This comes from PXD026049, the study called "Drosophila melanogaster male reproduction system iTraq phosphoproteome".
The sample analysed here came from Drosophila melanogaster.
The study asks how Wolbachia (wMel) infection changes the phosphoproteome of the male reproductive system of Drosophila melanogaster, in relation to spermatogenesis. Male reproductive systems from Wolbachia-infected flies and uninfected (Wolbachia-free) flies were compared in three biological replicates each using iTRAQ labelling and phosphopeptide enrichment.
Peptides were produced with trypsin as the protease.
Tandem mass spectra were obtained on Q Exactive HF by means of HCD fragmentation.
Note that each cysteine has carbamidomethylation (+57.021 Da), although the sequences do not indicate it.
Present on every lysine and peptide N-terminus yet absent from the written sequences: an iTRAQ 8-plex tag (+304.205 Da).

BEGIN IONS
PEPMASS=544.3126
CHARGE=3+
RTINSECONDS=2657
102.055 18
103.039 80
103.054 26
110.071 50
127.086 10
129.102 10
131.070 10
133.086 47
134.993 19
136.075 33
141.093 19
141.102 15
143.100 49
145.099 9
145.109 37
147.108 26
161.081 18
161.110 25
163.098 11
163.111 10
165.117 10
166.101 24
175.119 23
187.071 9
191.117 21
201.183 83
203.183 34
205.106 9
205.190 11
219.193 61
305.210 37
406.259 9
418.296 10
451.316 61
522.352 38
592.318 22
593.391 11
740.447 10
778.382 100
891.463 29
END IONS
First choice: TGEADIFAAK
Conf.: 0.99
Mods: only the fixed ones; Elemental formula: C59[13C]14H119N17[15N]2O22; Mass error: -1.7 ppm; Backbone bonds with an ion: 7 of 9; Protein match: Large ribosomal subunit protein eL6 (RpL6, Q9V9W3); Residues: 198-207; Protein's organism: Drosophila melanogaster
Fragment annotation: imm. E (102.055); cleaved tag (305.210); b1 (406.259); y1 (451.316); y2 (522.352); b3 (592.318); y3 (593.391); y4 (740.447); b5 (778.382); b6 (891.463)